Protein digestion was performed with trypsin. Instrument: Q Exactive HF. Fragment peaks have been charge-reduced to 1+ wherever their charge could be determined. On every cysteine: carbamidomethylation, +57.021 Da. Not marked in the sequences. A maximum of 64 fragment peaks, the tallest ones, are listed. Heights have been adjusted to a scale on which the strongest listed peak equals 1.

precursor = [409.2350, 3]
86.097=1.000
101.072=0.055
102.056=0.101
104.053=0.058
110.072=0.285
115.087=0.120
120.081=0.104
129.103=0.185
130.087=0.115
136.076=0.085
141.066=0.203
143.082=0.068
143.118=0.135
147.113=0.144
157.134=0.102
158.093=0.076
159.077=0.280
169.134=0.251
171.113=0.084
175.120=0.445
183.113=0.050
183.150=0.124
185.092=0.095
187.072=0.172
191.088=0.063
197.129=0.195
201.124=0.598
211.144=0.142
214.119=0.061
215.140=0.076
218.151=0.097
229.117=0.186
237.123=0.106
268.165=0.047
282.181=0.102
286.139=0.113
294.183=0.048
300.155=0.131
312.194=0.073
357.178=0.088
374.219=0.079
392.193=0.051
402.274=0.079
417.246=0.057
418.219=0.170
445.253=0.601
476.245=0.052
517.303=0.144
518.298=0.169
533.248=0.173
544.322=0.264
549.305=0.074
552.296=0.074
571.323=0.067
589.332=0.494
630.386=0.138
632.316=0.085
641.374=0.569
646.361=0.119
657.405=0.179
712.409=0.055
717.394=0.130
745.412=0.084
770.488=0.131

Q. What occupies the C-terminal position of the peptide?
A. It is arginine (R).

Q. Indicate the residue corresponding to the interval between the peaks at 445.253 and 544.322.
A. For a gap of 99.069, the match is valine (V), with residue mass 99.068.

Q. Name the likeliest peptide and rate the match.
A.
1) TTTPLAPVAQAR [0.99]

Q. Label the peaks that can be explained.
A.
- immonium L/I, 86.097
- y4, 445.253
- y6, 641.374
- y1, 175.120
- y5, 544.322
- int TTP, 300.155
- b3-H2O, 286.139
- int PLA, 282.181
- b2-H2O, 185.092
- y3, 374.219
- y1-NH3, 158.093
- int TPL, 312.194
- immonium Q, 101.072
- y7, 712.409
- int TPL-H2O, 294.183
- int APV, 268.165

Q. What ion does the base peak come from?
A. The signal at m/z 86.097 corresponds to immonium L/I, namely the immonium ion of leucine or isoleucine.

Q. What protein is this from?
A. Demethylspheroidene O-methyltransferase (crtF1, A0ABY3YU44), residues 2 to 13.